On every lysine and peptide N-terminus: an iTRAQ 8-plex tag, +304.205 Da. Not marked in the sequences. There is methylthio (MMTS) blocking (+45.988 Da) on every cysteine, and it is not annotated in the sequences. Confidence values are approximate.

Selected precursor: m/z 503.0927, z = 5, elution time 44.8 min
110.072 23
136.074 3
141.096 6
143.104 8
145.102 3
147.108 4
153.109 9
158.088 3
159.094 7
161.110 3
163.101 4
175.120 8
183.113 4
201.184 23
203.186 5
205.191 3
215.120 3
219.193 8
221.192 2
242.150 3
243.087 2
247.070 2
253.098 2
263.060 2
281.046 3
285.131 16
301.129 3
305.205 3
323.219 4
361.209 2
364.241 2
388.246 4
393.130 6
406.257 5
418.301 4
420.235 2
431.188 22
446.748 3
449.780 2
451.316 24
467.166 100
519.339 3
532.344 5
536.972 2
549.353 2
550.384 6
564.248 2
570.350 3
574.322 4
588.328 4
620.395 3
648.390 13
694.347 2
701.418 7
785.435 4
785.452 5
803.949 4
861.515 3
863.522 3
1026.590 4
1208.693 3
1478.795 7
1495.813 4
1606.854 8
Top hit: TLEHLQLSHDQLLEVK (confidence 99%)
Modified residues: only the fixed ones | Molecular formula: C98[13C]14H187N29[15N]2O33 | Calculated mass: 2510.4318 Da | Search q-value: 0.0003 | Order not fixed by the main ion series: L5-Q6, S8-D10, L12-E14
Explained peaks: 451.316: y1; 110.072: imm(H); 648.390: b3; 1606.854: b11; 1478.795: b10; 550.384: y2; 406.257: b1; 785.452: b4; 1026.590: b6; 388.246: y4-NH3²⁺; 570.350: b7²⁺; 1208.693: b8-H2O; 620.395: a3; 519.339: b2

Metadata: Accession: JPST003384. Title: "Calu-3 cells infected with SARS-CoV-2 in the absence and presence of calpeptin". organism=Homo sapiens. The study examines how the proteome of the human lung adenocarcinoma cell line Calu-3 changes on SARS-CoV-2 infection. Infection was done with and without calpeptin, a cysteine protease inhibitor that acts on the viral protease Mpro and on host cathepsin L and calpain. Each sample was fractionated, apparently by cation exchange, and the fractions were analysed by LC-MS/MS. The sample: strain: Calu-3; material: cells. Proteins were subjected to digestion with trypsin. Source instrument: TripleTOF 5600.